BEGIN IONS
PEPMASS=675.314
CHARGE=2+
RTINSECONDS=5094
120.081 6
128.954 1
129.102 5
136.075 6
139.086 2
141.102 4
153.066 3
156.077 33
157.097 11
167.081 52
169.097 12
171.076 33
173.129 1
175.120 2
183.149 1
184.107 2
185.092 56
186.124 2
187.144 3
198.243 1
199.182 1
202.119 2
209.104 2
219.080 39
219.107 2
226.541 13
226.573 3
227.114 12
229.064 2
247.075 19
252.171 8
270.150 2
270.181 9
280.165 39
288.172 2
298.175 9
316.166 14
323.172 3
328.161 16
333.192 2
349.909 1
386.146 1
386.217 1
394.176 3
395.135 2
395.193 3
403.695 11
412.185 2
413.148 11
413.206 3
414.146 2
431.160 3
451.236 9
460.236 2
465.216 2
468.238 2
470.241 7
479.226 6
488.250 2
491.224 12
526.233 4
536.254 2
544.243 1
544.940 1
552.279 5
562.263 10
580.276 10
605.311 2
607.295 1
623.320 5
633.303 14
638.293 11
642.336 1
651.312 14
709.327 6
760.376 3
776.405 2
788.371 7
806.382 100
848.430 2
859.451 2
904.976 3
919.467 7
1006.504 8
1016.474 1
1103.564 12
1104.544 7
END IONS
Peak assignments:
156.077  y1 +H
227.114  y2 +A
328.161  y3 +T
491.224  y4 +Y
638.293  y5 +F
709.327  y6 +A
806.382  y7 +P
403.695  y7 2+
919.467  y8 +I
460.236  y8 2+
1006.504  y9 +S
552.279  y10 2+ +P
247.075  b2 +DM
431.160  b4 +PS
544.243  b5 +I
209.104  y2-H2O
788.371  y7-H2O
451.236  y8-H2O 2+
229.064  b2-H2O
413.148  b4-H2O
526.233  b5-H2O
219.080  a2
141.102  PA-CO internal
157.097  PS-CO internal
167.081  PS-H2O internal
169.097  PA internal
185.092  PS internal
280.165  PSI-H2O internal
298.175  PSI internal
316.166  PAF internal
394.176  FYT-H2O internal
412.185  FYT internal
479.226  PAFY internal
580.276  PAFYT internal
651.312  PAFYTA internal
120.081  F immonium
136.075  Y immonium
Candidate peptides:
1. DMPSIPAFYTAH | 99%
PTMs: none | Formula: C62H88N14O18S | Monoisotopic mass: 1348.6122 Da | Intensity explained: 74% | Cleavages seen: 10 of 11 | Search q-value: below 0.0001 | Protein match: ABC-type dipeptide transport system, periplasmic component (Ferpe_0409, H9UAK6) | Residues: 519-530 | Protein's organism: Fervidobacterium pennivorans | Precursor neutral mass: 1348.613 Da | Residues whose order the peaks leave open: D1-M2

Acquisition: The sample material stems from Fervidobacterium pennivorans DSM 9078. The sample: strain: DSM 9078; genome: CP003260. Digestion was done with trypsin. MS instrument: Orbitrap Exploris 480.